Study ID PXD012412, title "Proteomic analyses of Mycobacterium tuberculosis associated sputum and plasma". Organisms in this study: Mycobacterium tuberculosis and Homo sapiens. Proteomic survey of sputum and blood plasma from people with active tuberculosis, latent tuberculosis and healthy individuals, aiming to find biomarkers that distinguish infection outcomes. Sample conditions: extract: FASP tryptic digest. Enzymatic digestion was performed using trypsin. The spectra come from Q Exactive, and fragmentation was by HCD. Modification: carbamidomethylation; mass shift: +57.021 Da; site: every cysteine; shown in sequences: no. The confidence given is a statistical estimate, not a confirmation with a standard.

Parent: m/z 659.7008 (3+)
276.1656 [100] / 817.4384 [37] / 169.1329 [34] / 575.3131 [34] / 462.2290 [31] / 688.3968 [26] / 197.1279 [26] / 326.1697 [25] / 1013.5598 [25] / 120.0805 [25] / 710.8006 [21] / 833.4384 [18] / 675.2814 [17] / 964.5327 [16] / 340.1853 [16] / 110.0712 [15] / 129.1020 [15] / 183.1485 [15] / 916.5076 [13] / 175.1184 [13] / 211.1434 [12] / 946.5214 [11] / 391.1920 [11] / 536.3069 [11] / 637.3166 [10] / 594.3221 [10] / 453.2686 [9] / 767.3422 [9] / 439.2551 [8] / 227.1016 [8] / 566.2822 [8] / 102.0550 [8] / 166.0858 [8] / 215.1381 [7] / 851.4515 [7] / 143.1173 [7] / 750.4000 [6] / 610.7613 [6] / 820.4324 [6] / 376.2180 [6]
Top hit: APEPLELTLPVELLADTR
Probability correct: 99%
Modifications: none; Elemental formula: C89H149N21O29; Calculated monoisotopic mass: 1976.0830 Da; Precursor mass error: -1.2 ppm; Intensity explained: 78%; Cleavages seen: 12 of 17; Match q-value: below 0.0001; Protein match: BPI fold-containing family B member 2 (BPIFB2, Q8N4F0); Location: 104-121; Protein's organism: Homo sapiens; Order not fixed by the main ion series: A1-E6
Peak annotations: 175.12 y1, 276.17 y2, 391.19 y3, 462.23 y4, 575.31 y5, 688.40 y6, 817.44 y7, 916.51 y8, 1013.56 y9, 637.32 b6, 750.40 b7, 851.45 b8, 964.53 b9, 833.44 b8-H2O, 946.52 b9-H2O, 169.13 int PV-CO, 183.15 int PL-CO, 197.13 int PV, 211.14 int PL, 215.14 int LT, 227.10 int PE, 326.17 int PVE, 340.19 int EPL, 439.26 int LPVE, 453.27 int PLEL, 566.28 int PEPLE, 102.06 immonium E